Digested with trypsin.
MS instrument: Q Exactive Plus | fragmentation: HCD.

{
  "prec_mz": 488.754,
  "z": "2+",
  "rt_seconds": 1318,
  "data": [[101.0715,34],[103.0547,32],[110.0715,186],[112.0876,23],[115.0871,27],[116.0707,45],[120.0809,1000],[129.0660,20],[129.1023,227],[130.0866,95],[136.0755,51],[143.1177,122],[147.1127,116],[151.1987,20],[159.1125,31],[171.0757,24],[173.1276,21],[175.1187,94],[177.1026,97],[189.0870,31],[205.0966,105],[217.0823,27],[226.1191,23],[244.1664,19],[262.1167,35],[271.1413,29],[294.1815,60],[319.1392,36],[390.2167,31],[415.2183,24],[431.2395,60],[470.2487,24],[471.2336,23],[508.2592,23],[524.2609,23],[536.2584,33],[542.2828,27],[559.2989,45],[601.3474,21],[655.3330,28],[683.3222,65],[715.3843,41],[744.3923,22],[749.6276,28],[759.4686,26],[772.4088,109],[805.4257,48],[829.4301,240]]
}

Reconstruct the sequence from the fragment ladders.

The precursor at m/z 488.754 with charge 2+ has a neutral mass of 975.493 Da.

y-ion series, C-terminus onward, starting at 19.018 (water plus a proton):
y1 147.1127: +128.0949 = K
y2 294.1815: +147.0688 = F
y3 431.2395: +137.0580 = H
y4 559.2989: +128.0594 = Q
y(n) 715.3843: +156.0854 = maybe R, or G + V; order not shown
y(n) 772.4088: +57.0245 = G
y(n) 829.4301: +57.0213 = G
Last y ion to MH+: 147.07 = F

Beginning at a proton (1.007), read the b ions from the N-terminus:
b2 205.0966: +204.0893 = maybe F + G; order not shown
b3 262.1167: +57.0201 = G
b4 319.1392: +57.0225 = G
b(n) 683.3222: +364.1830 = a gap of unknown composition
Interval from the last b ion to the full peptide (MH+ less H2O): 275.17 = maybe F + K; order not shown

Given the precursor mass, the b ion at 319.1392 and the y ion at 559.2989 break bonds that are 99.07 apart: V

Peptide match FGGGVQHFK; calc. mass 975.493 Da.

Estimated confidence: almost certain
Peak annotations:
* 101.0715 = immonium Q
* 110.0715 = immonium H
* 120.0809 = immonium F
* 129.1023 = y1-H2O
* 130.0866 = y1-NH3
* 147.1127 = y1
* 177.1026 = a2
* 205.0966 = b2
* 262.1167 = b3
* 271.1413 = int. GGGV
* 294.1815 = y2
* 319.1392 = b4
* 415.2183 = y8 2+
* 431.2395 = y3
* 559.2989 = y4
* 655.3330 = a7
* 683.3222 = b7
* 715.3843 = y6
* 772.4088 = y7
* 829.4301 = y8